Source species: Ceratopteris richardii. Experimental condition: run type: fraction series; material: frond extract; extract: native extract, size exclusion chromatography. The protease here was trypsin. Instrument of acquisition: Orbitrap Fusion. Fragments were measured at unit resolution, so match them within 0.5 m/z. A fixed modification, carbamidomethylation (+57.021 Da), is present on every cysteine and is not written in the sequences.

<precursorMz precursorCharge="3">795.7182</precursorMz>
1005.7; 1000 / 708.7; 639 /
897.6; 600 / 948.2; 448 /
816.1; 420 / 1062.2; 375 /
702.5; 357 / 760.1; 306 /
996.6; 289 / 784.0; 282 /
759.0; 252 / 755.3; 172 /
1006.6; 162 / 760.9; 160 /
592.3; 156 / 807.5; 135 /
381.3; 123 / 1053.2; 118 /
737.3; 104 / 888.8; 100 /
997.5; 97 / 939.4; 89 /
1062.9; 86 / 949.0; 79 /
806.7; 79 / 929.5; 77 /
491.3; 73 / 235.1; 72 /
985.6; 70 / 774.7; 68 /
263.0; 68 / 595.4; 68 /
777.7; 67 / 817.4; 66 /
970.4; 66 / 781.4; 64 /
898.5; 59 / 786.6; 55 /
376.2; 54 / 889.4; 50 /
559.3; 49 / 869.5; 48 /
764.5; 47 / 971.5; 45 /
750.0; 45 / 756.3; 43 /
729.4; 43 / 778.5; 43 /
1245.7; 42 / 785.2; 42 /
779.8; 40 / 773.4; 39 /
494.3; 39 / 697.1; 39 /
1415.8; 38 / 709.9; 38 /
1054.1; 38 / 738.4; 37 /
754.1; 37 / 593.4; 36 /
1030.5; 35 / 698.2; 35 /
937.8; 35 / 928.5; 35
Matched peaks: y3 at 381.3 | y4 at 494.3 | y5 at 595.4 | y7 at 781.4 | y8 at 928.5 | y9 at 985.6 | y13 at 1415.8 | y14^2+ at 759.0 | y15^2+ at 816.1 | y16^2+ at 897.6 | y17^2+ at 948.2 | y18^2+ at 1005.7 | y19^2+ at 1062.2 | b2 at 263.0 | b3 at 376.2 | b4 at 491.3 | b5 at 592.3 | b6 at 755.3 | b7 at 869.5 | b8 at 970.4 | b13^2+ at 729.4 | y7-17 at 764.5 | y16-18^2+ at 888.8 | y18-18^2+ at 996.6 | y19-18^2+ at 1053.2 | y19-18^3+ at 702.5 | b6-18 at 737.3 | a2 at 235.1 | y13^2+ or y19^3+ at 708.7 | y17-18^2+ or y17-17^2+ at 939.4 | b5 M+1 at 593.4 | b6-18 M+1 at 738.4 | b6 M+1 at 756.3 | b8 M+1 at 971.5
Candidate peptides:
* DFLDTYNTPDFAGFSVTIPHK - 0.99
Modifications: none
Formula: C111H157N25O34
Precursor error: +0.1 ppm
Intensity explained: 72%
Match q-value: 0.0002
Protein's organism: Ceratopteris richardii